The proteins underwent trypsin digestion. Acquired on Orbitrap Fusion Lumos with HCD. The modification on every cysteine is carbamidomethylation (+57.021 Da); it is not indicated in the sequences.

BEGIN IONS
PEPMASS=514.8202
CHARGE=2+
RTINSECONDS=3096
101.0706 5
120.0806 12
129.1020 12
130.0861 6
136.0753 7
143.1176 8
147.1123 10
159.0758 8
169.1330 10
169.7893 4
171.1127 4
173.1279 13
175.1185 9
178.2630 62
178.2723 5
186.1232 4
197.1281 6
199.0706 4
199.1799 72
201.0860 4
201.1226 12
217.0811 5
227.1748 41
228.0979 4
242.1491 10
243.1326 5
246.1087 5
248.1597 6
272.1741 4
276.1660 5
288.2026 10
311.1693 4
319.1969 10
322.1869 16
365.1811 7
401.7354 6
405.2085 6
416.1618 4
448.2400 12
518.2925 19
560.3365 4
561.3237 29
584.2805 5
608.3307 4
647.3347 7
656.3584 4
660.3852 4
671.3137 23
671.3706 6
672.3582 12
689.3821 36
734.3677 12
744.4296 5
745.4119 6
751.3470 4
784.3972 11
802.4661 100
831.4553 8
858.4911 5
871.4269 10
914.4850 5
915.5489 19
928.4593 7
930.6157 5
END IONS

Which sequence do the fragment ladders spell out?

The precursor at m/z 514.8202 with charge 2+ has a neutral mass of 1027.626 Da.

y ions read from the C-terminal end; the starting point is water plus a proton (19.018):
y1 147.1123: +128.0945 = K
y2 248.1597: +101.0474 = T
y3 319.1969: +71.0372 = A
y4 448.2400: +129.0431 = E
y5 561.3237: +113.0837 = L/I
y6 689.3821: +128.0584 = Q
y7 802.4661: +113.0840 = L/I
y8 915.5489: +113.0828 = L/I
From the end of the y ladder to the whole peptide (MH+): 113.08 = L/I

The peptide in the match is LLLQLEATK, at 1027.628 Da by calculation. The ladders do not distinguish L from I.

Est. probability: 99%
Peak labels: 147.11 [y1], 248.16 [y2], 319.20 [y3], 448.24 [y4], 561.32 [y5], 689.38 [y6], 802.47 [y7], 401.74 [y7 2+], 915.55 [y8], 227.17 [b2], 129.10 [y1-H2O], 130.09 [y1-NH3], 671.37 [y6-H2O], 672.36 [y6-NH3], 199.18 [a2], 201.09 [int. EA], 242.15 [int. LQ], 243.13 [int. LE], 101.07 [imm Q]